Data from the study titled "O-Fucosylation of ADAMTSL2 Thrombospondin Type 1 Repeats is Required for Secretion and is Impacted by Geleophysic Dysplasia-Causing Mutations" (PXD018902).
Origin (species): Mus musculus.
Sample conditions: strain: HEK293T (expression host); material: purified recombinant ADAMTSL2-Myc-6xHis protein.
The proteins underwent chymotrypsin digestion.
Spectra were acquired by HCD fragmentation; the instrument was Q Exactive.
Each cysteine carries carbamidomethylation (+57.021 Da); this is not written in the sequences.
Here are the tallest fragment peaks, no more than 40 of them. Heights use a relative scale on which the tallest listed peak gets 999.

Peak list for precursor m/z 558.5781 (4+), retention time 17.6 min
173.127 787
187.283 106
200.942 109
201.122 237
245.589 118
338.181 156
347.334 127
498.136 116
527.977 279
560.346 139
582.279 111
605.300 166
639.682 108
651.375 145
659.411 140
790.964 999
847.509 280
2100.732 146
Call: SLVTHIPAGARDIQIVERKK [90%]
Modified residues: none | Monoisotopic mass: 2230.2910 Da | Precursor mass error: -3.4 ppm | Bond coverage: 5 of 19 | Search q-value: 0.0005 | Species: Mus musculus | Observed mass: 2230.283 Da | Specificity: one end was not made by the enzyme | Order not shown by the fragments: S1-L2, V3-H5, P7-I15, E17-K20
Fragment annotation:
173.127 787 a2
187.283 106 ?
200.942 109 ?
201.122 237 b2
245.589 118 ?
338.181 156 internal VTH
347.334 127 ?
498.136 116 ?
527.977 279 ?
560.346 139 y4
582.279 111 ?
605.300 166 ?
639.682 108 ?
651.375 145 b6
659.411 140 y5
790.964 999 y14(2+)
847.509 280 y15(2+)
2100.732 146 ?